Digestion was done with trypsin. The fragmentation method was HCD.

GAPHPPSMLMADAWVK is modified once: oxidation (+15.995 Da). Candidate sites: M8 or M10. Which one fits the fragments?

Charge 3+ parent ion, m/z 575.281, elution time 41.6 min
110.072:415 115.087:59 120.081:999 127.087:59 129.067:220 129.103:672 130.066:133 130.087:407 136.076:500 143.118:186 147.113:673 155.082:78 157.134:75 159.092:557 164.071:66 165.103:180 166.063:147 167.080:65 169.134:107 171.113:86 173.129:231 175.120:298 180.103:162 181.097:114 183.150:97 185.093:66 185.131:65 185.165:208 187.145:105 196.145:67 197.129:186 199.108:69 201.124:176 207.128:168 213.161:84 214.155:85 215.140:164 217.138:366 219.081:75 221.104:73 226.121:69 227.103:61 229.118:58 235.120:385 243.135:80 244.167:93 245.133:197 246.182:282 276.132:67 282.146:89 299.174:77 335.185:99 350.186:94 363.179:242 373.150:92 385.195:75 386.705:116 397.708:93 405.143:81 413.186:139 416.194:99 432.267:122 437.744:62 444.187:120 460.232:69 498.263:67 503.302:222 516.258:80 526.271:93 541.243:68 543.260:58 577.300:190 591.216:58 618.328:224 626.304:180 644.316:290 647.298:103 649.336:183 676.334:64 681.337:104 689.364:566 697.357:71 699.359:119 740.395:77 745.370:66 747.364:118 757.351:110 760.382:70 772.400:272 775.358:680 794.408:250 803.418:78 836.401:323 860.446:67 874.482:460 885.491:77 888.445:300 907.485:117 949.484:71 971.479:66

The modification is located at M10, i.e. GAPHPPSMLM(+15.99)ADAWVK. Modification at M10 explains b8 at 775.358, y7 at 836.401 and b9 at 888.445; modification at M8 does not.

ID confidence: 99%
Peak annotations: 110.072 = imm(H); 129.067 = b2; 129.103 = y1-H2O; 130.087 = y1-NH3; 147.113 = y1; 159.092 = imm(W); 226.121 = b3; 246.182 = y2; 282.146 = int(PPS); 335.185 = a4; 363.179 = b4; 373.150 = int(DAW); 405.143 = int(M(+15.99)ADA); 413.186 = int(PPSM); 432.267 = y3; 444.187 = int(ADAW); 460.232 = b5; 503.302 = y4; 516.258 = int(PHPPS); 526.271 = int(PPSML); 618.328 = y5; 626.304 = b7-H2O; 644.316 = b7; 647.298 = int(PHPPSM); 649.336 = y12-CH4SO++; 681.337 = y12++; 689.364 = y6; 747.364 = a8; 757.351 = b8-H2O; 772.400 = y7-CH4SO; 775.358 = b8; 836.401 = y7; 860.446 = a9; 885.491 = y8-CH4SO; 888.445 = b9; 949.484 = y8; 971.479 = b10-CH4SO